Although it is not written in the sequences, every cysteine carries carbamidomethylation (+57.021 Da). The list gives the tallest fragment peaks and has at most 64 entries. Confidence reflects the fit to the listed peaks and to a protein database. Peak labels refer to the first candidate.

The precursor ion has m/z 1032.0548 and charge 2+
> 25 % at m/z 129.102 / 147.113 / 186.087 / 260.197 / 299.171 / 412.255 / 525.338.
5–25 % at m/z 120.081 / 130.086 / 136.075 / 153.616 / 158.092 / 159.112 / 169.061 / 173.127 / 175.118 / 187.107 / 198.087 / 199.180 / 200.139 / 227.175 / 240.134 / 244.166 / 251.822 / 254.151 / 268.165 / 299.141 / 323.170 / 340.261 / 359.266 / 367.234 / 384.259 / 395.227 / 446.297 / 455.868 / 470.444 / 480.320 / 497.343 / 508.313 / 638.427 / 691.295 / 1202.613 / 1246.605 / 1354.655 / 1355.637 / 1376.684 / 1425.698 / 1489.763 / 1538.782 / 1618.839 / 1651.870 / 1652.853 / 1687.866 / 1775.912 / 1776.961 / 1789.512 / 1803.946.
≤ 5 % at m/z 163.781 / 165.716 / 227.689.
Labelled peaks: 129.102 y1-H2O; 130.086 y1-NH3; 147.113 y1; 158.092 a2; 159.112 internal-SV-CO; 169.061 b2-NH3; 186.087 b2; 187.107 internal-SV; 199.180 internal-IL-CO; 227.175 internal-IL; 260.197 y2; 299.171 b3; 340.261 internal-ILL; 359.266 y3; 384.259 a4; 395.227 b4-NH3; 412.255 b4; 446.297 y4; 497.343 a5; 508.313 b5-NH3; 525.338 b5; 638.427 b6; 1202.613 b11; 1354.655 y12; 1376.684 b13; 1425.698 y13; 1489.763 b14; 1538.782 y14; 1651.870 y15
Assignment: GQILLLANNNESSIQSVIK and a sodium ion in place of a proton (+21.982 Da), position not fixed by the fragments [strong, 90%]
Neutral mass: 2062.095 Da

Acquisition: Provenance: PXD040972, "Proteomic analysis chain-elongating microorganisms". Recorded for this sample: organism: Clostridium kluyveri-dominated enrichment culture; material: cell pellet; medium: mineral medium. Proteolysis: trypsin. MS/MS on Q Exactive, fragmentation by HCD.